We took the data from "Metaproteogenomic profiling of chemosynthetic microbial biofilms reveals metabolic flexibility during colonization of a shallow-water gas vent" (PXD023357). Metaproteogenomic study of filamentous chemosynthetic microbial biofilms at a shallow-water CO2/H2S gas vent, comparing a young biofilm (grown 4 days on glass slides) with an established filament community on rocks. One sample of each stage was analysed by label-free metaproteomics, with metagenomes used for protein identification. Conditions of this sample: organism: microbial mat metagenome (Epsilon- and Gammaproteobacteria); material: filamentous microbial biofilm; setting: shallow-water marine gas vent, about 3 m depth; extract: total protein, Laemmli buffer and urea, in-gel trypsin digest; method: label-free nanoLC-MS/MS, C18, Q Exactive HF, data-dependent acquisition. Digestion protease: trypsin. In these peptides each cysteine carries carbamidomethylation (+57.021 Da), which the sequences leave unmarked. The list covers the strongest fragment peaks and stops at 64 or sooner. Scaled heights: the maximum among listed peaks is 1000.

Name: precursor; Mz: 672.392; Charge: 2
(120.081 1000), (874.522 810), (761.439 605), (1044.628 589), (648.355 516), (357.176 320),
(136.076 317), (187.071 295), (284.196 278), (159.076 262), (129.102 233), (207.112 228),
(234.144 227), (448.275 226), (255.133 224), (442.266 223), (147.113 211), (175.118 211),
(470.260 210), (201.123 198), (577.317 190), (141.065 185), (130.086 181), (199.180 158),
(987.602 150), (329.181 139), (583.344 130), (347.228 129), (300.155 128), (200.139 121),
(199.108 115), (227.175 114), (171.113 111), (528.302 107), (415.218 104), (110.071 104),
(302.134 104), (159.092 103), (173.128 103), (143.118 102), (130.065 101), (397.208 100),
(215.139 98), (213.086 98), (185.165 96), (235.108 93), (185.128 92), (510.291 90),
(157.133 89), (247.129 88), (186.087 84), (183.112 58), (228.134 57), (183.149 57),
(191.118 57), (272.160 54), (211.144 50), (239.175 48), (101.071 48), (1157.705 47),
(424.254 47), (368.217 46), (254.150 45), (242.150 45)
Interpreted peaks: 129.10 = y1-H2O, 130.09 = y1-NH3, 143.12 = internal-LG-CO, 147.11 = y1, 157.13 = internal-AL-CO, 159.08 = a2, 171.11 = internal-LG, 173.13 = internal-IS-CO, 183.11 = internal-IS-H2O, 185.13 = internal-AL, 187.07 = b2, 199.18 = internal-LL-CO, 201.12 = internal-IS, 215.14 = internal-TI, 227.18 = internal-LL, 234.14 = y2, 242.15 = internal-ALG, 272.16 = a3, 284.20 = internal-LGL, 300.16 = b3, 302.13 = internal-AET, 329.18 = a4, 347.23 = y3, 357.18 = b4, 415.22 = internal-IAET, 442.27 = a5, 448.28 = y4, 470.26 = b5, 577.32 = y5, 583.34 = b6, 648.36 = y6, 761.44 = y7, 874.52 = y8, 987.60 = y9, 1044.63 = y10, 1157.71 = y11
Peptide: N(deam)ALGLLIAETISK
Est. probability: 0.98
Other contenders: -
Monoisotopic mass: 1342.7708 Da
Matched intensity: 66%
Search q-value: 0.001
Neutral mass: 1342.769 Da
Residues whose order the peaks leave open: N1-A2